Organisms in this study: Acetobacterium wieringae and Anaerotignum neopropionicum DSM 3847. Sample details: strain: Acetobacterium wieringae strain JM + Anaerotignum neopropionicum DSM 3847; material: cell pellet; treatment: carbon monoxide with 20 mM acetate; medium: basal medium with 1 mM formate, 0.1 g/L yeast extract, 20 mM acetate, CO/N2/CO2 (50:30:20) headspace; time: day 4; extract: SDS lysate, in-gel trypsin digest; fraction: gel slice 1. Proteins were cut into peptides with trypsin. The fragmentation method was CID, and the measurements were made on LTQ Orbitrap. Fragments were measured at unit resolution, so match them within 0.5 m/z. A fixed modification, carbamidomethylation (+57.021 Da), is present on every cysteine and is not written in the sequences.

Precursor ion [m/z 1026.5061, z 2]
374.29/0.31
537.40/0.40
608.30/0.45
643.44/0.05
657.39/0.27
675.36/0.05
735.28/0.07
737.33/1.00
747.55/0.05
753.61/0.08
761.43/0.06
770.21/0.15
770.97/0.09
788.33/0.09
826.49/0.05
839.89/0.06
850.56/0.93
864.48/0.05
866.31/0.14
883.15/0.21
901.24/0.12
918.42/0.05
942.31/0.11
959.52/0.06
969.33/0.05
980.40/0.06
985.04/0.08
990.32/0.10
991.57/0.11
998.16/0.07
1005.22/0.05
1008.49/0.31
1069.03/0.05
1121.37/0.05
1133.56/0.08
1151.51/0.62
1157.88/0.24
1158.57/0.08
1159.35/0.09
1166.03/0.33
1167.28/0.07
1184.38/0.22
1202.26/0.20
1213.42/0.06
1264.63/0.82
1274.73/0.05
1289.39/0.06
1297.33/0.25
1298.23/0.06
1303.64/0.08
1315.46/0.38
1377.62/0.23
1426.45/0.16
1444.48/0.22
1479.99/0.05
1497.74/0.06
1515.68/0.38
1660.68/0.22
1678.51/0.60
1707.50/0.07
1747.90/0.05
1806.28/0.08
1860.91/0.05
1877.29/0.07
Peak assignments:
374.29 → y3 +QAR
537.40 → y4 +Y
608.30 → y5 +A
737.33 → y6 +E
850.56 → y7 +I
1151.51 → y10 +DSV
1264.63 → y11 +I
1377.62 → y12 +I
918.42 → y16++
675.36 → b6
788.33 → b7 +I
901.24 → b8 +I
1202.26 → b11 +DSV
1315.46 → b12 +I
1444.48 → b13 +E
1515.68 → b14 +A
1678.51 → b15 +Y
1133.56 → y10-H2O
657.39 → b6-H2O
770.21 → b7-H2O
883.15 → b8-H2O
1184.38 → b11-H2O
1426.45 → b13-H2O
1497.74 → b14-H2O
1660.68 → b15-H2O
1860.91 → b17-NH3
Best hit: ESQSNEIIDSVIEAYQAR
Match confidence: 0.90
Mods: none
Monoisotopic mass: 2050.9807 Da
Matched intensity: 70%
Backbone bonds with an ion: 9 of 17
Observed mass: 2050.998 Da
Residues whose order the peaks leave open: E1-S2, Q3-E6, D9-V11, Q16-R18